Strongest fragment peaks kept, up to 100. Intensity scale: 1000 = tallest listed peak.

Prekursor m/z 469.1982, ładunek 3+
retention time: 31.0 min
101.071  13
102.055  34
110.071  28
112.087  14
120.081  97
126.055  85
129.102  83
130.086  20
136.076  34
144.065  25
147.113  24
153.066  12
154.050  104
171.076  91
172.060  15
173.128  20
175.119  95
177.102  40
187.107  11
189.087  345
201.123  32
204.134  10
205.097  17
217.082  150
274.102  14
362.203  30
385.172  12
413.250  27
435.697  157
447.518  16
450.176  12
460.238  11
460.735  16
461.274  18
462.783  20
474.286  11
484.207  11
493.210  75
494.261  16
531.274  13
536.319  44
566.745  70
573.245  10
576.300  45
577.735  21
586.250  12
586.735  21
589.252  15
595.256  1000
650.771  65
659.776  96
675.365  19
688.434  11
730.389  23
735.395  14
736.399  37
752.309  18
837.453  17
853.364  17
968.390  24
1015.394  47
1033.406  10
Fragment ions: 175.119 [y1] | 450.176 [y3] | 385.172 [y5++] | 435.697 [y6++] | 493.210 [y7++] | 566.745 [y8++] | 595.256 [y9++] | 659.776 [y10++] | 217.082 [b2] | 274.102 [b3] | 589.252 [y4-NH3] | 752.309 [y5-NH3] | 853.364 [y6-NH3] | 968.390 [y7-NH3] | 484.207 [y7-H2O++] | 586.250 [y9-H2O++] | 650.771 [y10-H2O++] | 189.087 [a2] | 177.102 [internal GF-CO] | 205.097 [internal GF] | 102.055 [E immonium] | 112.087 [R-NH3 immonium] | 120.081 [F immonium] | 136.076 [Y immonium]
Putative peptide: SEGFDTYRC[Carbamidomethyl]DR (confidence 99%)
Mods: carbamidomethylation on C9; Intensity explained: 69%; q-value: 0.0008; Source protein: Proliferating cell nuclear antigen (PCNA, P12004); Position in protein: 54-64; Taxon: Homo sapiens; Precursor neutral mass: 1404.573 Da; Order taken from the database: Y7-R8, C9-D10

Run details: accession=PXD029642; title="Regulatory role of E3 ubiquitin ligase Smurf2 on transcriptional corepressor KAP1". The biological source of the sample is Homo sapiens. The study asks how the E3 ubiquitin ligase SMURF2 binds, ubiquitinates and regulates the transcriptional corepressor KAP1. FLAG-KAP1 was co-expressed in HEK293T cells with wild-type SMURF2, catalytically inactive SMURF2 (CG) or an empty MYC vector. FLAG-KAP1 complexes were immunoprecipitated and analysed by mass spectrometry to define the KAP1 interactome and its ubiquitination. Sample conditions: strain: HEK293T; material: cells; genotype: FLAG-KAP1 overexpression. Proteins were subjected to digestion with trypsin. The instrument in this experiment was Q Exactive; ions were fragmented by HCD.